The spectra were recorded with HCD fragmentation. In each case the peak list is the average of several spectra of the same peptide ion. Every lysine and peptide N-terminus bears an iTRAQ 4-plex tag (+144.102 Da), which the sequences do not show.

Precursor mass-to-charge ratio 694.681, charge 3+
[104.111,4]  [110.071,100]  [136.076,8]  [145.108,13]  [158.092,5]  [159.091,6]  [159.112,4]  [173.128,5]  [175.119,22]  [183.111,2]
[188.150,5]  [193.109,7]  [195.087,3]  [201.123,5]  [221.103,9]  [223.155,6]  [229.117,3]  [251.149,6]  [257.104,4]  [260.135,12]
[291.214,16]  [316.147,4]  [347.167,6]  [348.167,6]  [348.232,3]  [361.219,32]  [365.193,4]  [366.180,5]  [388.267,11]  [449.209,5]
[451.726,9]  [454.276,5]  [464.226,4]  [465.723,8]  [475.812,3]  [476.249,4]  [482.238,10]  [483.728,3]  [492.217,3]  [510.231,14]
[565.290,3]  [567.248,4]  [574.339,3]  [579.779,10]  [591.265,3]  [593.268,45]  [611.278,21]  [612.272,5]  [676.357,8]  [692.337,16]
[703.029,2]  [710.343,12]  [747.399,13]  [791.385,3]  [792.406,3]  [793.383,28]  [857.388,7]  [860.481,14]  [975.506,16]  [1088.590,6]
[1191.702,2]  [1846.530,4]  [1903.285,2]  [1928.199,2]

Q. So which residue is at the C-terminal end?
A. Arginine (R).

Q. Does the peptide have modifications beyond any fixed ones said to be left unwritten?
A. Yes, report oxidation on M6.

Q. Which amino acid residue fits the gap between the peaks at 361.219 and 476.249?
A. The step is 115.030; aspartate (D) has residue mass 115.027 and matches it.

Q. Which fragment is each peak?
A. y1 = 175.119; y3 = 361.219; y4 = 476.249; y6 = 676.357; y7 = 747.399; y8 = 860.481; y9 = 975.506; y10 = 1088.590; b1 = 260.135; b2 = 347.167; b3 = 510.231; b4 = 611.278; b5 = 710.343; b6 = 857.388; y1-NH3 = 158.092; y7-H2O++ = 365.193; b3-H2O = 492.217; b4-H2O = 593.268; b5-H2O = 692.337; b6-CH4SO = 793.383; a3 = 482.238; int TV-CO = 173.128; int TV-H2O = 183.111; int TV = 201.123; int HL-CO = 223.155; int LD = 229.117; int HL = 251.149; int SLD = 316.147; int HLD = 366.180; Imm-H = 110.071; Imm-Y = 136.076; cleaved tag = 145.108; b4 iso1 = 612.272

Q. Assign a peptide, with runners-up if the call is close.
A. DSYTVM(ox)HLDLASLDSVR - very strong